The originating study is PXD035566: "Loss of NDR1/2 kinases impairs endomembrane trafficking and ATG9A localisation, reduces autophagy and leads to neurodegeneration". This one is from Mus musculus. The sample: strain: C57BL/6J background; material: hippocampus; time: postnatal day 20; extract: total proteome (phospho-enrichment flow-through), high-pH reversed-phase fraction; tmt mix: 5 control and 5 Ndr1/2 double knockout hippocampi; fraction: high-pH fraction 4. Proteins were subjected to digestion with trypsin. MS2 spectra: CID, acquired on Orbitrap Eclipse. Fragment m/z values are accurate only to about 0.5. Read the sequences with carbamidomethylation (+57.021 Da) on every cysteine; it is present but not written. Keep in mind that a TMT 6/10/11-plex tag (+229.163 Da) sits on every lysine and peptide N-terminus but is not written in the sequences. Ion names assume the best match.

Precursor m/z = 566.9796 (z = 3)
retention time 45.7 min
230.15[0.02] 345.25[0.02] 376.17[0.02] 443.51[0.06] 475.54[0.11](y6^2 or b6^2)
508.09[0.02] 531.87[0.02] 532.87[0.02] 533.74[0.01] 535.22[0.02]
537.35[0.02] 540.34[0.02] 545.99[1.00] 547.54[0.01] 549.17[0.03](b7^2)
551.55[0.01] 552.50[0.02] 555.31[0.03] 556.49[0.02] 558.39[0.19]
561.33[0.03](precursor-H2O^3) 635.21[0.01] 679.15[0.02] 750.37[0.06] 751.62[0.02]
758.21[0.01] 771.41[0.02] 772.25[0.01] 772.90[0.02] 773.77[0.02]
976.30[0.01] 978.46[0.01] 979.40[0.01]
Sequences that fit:
1. LYEDAQM[+15.9949]ARK	good, 90%
Error: -0.4 ppm
Bonds covered: 1 of 9
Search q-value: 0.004